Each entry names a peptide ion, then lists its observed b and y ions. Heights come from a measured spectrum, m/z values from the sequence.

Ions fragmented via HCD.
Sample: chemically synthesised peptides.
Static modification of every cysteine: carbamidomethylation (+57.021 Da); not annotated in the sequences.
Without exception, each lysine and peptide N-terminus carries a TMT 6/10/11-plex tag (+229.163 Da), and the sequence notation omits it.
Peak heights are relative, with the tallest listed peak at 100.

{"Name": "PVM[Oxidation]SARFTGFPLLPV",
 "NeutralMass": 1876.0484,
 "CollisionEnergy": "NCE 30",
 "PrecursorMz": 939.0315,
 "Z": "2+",
 "mz": [215.139,328.223,426.291,538.360,670.355,718.882,775.424,775.924,831.966,880.492,1217.704,1339.703,1549.840,1550.840,1662.924],
 "intensity": [64,8,3,5,10,8,55,29,100,2,1,5,2,2,6],
 "label": ["y2","y3","b2","y5","b10^2","b11^2","b12^2","y14^2","b13^2","b14^2","y11","b10","b12","y14","b13"]}

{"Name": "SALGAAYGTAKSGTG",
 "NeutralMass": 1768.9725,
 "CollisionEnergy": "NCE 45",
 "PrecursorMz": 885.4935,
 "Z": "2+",
 "mz": [317.202,388.239,501.323,558.345,629.382,678.398,700.419,749.435,850.483,863.482,907.505,920.504,1021.552,1070.568,1141.605,1269.664],
 "intensity": [94,100,37,60,47,10,28,6,3,8,5,6,4,2,2,1],
 "label": ["b1","b2","b3","b4","b5","y5","b6","y6","y7","b7","y8","b8","b9","y9","y10","y12"]}

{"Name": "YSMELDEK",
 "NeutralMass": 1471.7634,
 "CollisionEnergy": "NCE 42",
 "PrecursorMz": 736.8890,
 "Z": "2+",
 "mz": [376.276,393.234,480.266,505.318,611.306,620.345,733.429,740.349,853.433,862.472,968.460,993.512,1080.544,1097.502],
 "intensity": [81,89,77,100,31,28,20,64,13,9,45,6,13,7],
 "label": ["y1","b1","b2","y2","b3","y3","y4","b4","b5","y5","b6","y6","y7","b7"]}

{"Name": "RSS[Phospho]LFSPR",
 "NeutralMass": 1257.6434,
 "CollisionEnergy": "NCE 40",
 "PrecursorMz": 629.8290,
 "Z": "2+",
 "mz": [175.119,272.172,359.204,386.271,506.272,619.356],
 "intensity": [100,93,34,39,19,33],
 "label": ["y1","y2","y3","b1","y4","y5"]}

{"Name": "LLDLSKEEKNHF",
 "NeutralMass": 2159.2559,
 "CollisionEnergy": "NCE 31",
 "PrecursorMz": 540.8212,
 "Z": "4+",
 "mz": [166.086,303.145,343.254,387.727,417.188,452.248,456.338,463.935,492.945,516.769,530.640,564.873,571.365,582.032,606.677,620.047,629.395,665.733,684.449,693.916,695.398,738.914,774.446],
 "intensity": [5,14,4,4,4,5,3,2,2,2,46,7,40,25,3,100,10,15,2,4,3,2,1],
 "label": ["y1","y2","b1","y4^2","y3","y5^2","b2","y7^3","y8^3","y6^2","y9^3","b6^2","b3","b9^3","y11^3","b10^3","b7^2","b11^3","b4","b8^2","y7^2","y8^2","y4"]}

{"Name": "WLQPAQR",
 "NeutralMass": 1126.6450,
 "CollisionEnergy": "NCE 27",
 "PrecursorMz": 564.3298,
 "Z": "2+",
 "mz": [175.119,303.178,374.215,416.250,471.267,529.334,599.326,657.392,712.410,754.445,825.482,953.541],
 "intensity": [100,6,2,31,42,29,17,65,30,1,15,17],
 "label": ["y1","y2","y3","b1","y4","b2","y5","b3","y6","b4","b5","b6"]}

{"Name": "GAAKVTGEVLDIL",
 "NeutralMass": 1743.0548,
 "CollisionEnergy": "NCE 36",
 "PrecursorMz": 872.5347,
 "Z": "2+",
 "mz": [245.186,287.192,358.229,429.266,493.824,522.334,586.856,636.390,692.932,693.924,750.445,786.524,806.987,885.592,1172.704,1271.772,1499.883],
 "intensity": [3,2,3,1,7,5,56,31,15,3,100,3,5,2,3,2,1],
 "label": ["y2","b1","b2","b3","b6^2","b7^2","b8^2","b9^2","b10^2","y11^2","b11^2","b4","b12^2","b5","b8","b9","b11"]}